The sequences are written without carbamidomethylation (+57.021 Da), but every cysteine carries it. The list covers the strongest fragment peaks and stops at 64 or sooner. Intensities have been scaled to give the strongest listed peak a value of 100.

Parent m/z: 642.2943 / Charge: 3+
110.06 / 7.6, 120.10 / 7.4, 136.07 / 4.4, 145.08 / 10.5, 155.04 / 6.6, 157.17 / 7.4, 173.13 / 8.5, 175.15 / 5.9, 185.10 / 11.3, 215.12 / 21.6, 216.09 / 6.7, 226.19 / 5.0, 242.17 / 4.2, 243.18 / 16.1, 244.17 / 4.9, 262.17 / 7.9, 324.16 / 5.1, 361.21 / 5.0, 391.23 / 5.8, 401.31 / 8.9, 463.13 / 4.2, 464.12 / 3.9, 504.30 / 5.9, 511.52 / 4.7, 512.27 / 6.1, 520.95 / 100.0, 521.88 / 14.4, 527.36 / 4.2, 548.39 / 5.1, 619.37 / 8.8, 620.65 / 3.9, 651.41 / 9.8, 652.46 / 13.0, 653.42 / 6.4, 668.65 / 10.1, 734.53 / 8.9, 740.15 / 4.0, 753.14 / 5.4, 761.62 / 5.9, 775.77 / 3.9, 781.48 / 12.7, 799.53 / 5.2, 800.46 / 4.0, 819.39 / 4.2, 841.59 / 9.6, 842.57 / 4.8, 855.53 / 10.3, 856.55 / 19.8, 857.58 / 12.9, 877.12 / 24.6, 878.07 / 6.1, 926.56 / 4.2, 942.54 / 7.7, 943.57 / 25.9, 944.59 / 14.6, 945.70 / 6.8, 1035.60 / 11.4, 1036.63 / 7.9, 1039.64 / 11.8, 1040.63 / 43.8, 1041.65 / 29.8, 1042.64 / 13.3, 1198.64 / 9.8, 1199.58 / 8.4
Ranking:
1. ATACWHYGEDDAFILR - 99%
Formula: C86H121N23O26S | Theoretical neutral mass: 1923.8574 Da | Error: +1.9 ppm | Backbone bonds with an ion: 12 of 15 | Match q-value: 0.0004 | From protein: Apical complex lysine methyltransferase (TGME49_216080, A0A125YQK8) | Position in protein: 451-466 | Taxon: Toxoplasma gondii
Peak assignments:
imm H 110.06
imm F 120.10
imm Y 136.07
a2 or y2++ 145.08
y1-H2O 157.17
b2 173.13
y1 175.15
b3-H2O 226.19
y3 401.31
y4 548.39
y5 619.37
y11++ 668.65
y6 734.53
y12++ 761.62
b14++ 819.39
y13++ 841.59
y14++ 877.12
y9 1035.60
y9 13C 1036.63
y10 1198.64
y10 13C 1199.58

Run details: The origin of the sample is Toxoplasma gondii. enzyme=trypsin. Note that the instrument was Orbitrap Eclipse. Expect fragment mass errors of up to 0.5 m/z.